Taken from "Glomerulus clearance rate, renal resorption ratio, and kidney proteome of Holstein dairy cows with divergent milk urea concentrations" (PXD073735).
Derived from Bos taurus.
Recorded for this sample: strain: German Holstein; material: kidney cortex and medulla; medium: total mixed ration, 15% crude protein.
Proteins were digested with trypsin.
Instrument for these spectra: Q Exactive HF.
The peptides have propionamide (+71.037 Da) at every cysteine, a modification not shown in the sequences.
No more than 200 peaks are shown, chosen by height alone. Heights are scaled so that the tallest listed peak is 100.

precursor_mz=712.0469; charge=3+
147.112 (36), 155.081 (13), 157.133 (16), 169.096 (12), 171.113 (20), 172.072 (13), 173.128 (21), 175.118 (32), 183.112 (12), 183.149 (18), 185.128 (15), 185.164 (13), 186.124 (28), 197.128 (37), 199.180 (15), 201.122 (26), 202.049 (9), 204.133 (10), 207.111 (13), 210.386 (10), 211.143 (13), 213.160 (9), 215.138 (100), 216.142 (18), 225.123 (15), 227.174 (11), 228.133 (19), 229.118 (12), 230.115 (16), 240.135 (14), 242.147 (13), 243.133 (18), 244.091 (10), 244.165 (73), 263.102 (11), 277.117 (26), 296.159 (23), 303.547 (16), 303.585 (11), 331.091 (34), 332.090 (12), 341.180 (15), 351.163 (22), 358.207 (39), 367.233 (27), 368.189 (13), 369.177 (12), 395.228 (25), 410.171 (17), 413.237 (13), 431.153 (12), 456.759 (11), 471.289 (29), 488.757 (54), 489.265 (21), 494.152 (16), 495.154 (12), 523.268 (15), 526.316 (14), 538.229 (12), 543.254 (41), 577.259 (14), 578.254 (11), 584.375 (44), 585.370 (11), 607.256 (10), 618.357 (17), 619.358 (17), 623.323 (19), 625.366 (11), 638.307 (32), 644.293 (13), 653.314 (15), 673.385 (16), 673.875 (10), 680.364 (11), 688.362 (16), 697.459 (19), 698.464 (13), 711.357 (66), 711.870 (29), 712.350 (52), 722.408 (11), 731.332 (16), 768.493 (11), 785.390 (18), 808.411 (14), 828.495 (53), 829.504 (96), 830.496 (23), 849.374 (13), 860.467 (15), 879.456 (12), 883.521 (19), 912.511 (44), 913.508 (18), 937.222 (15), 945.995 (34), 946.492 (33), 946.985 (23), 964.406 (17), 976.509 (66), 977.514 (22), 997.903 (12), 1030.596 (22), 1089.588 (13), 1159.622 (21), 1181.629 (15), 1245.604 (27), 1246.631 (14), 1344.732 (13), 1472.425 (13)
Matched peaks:
147.112: y1 +K
680.364: y6
808.411: y7 +Q
879.456: y8 +A
976.509: y9 +P
488.757: y9++
1089.588: y10 +L
296.159: b3 +(pyro)-QAL
395.228: b4 +V
638.307: b6 +QD
785.390: b7 +F
215.138: y4-NH3++
912.511: y9-CH4SO
456.759: y9-CH4SO++
155.081: a2
367.233: a4
913.508: y9-CH4SO iso1
977.514: y9 iso1
ID: (pyro)-QALVQDFFLLPAQSM(ox)ISVK, 0.95
PTMs: cyclisation to pyroglutamate on the N-terminus and oxidation on M15 | Molecular formula: C99H156N22O28S | Calculated monoisotopic mass: 2133.1180 Da | Matched intensity: 22% | Cleavages seen: 10 of 18 | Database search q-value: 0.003 | Measured neutral mass: 2133.119 Da
Another precursor seems to contribute: EIGNFEVGKEFDALLINPK, charge 3, m/z 711.71; its peaks: b2 243.133, y2 244.165, y3 358.207, y4 471.289, y5 584.375, y6 697.459, y7 768.493, y8 883.521